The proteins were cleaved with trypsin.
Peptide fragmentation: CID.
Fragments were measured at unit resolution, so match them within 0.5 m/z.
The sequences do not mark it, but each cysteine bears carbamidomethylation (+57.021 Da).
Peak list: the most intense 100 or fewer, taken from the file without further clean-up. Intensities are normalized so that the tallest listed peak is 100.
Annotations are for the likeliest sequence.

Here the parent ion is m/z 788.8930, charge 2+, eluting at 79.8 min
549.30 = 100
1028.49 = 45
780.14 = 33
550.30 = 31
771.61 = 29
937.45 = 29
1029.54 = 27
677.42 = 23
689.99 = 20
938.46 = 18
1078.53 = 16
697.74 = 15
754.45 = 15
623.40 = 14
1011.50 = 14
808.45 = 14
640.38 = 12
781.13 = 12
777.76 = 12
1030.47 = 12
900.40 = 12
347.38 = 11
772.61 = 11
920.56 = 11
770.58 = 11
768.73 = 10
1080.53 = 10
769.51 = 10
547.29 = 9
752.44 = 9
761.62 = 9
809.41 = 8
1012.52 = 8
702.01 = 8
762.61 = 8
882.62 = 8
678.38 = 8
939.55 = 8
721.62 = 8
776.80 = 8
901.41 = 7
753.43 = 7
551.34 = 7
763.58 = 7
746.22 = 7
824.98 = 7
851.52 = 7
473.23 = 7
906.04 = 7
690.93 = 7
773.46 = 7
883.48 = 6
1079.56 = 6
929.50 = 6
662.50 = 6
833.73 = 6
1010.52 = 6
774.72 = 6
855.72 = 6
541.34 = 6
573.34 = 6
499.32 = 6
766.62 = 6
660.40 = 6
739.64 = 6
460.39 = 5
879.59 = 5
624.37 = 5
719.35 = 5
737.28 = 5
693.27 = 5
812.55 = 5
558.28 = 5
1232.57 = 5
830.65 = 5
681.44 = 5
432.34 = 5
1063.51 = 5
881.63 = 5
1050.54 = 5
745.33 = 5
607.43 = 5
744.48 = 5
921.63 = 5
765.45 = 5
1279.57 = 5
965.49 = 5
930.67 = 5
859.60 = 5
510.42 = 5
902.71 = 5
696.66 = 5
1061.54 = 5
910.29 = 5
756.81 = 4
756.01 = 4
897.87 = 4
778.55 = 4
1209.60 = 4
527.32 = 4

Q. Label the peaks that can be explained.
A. y4 = 549.30 | y5 +Q = 677.42 | y6 +M = 808.45 | y7 +E = 937.45 | y8 +I = 1050.54 | y10 +DN = 1279.57 | y11²⁺ +V = 689.99 | b5 = 527.32 | b6 +I = 640.38 | b8 +EM = 900.40 | b9 +Q = 1028.49 | y5-NH3 = 660.40 | b6-NH3 = 623.40 | b7-NH3 = 752.44 | b9-H2O = 1010.52 | b9-NH3 = 1011.50 | a5 = 499.32 | precursor-H2O²⁺ = 780.14 | y4 M+1 = 550.30 | b6-NH3 M+1 = 624.37 | y5 M+1 = 678.38 | y6 M+1 = 809.41 | b8 M+1 = 901.41 | y7 M+1 = 938.46 | b9-NH3 M+1 = 1012.52 | b9 M+1 = 1029.54

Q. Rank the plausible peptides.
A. VVVDNIEMQPYNR
How sure: 99%

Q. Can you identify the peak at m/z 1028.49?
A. The peak at m/z 1028.49 is b9: the first 9 residues (VVVDNIEMQ), charge 1+.

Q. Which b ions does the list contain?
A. b5, b6, b8 and b9.

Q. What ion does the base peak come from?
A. m/z 549.30 is labelled y4, which refers to the last 4 residues (PYNR), charge 1+.